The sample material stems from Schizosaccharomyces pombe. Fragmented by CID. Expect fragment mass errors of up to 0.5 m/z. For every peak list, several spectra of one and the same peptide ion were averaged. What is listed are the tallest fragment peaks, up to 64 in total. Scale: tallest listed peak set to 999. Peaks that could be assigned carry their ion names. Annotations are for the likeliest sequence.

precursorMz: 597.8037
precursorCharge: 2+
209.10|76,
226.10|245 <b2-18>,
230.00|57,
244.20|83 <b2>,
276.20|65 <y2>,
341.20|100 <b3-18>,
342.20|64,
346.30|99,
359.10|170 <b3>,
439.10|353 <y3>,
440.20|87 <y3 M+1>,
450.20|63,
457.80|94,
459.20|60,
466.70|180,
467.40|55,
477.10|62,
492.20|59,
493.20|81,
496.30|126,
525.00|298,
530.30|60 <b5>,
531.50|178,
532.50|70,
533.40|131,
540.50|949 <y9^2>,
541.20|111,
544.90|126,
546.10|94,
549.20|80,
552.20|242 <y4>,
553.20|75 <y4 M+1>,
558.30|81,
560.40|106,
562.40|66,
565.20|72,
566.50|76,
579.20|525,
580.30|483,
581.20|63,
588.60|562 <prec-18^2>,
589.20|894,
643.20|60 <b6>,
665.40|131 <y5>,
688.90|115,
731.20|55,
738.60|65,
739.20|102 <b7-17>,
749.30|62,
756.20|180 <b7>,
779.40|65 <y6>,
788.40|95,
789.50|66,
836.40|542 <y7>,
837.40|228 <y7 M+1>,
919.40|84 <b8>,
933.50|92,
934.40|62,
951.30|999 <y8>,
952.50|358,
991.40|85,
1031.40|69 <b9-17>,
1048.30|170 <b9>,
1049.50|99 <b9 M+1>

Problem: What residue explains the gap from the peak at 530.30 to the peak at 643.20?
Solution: The interval measures 112.90 and matches leucine or isoleucine (L/I), residue mass 113.08.

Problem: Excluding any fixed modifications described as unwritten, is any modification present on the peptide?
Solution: The answer is no.

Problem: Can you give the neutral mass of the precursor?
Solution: The expression (m/z − 1.00728) × 2 evaluates to 1193.593 Da.

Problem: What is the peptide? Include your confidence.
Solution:
- DKDGNLIYEK, very high, 99%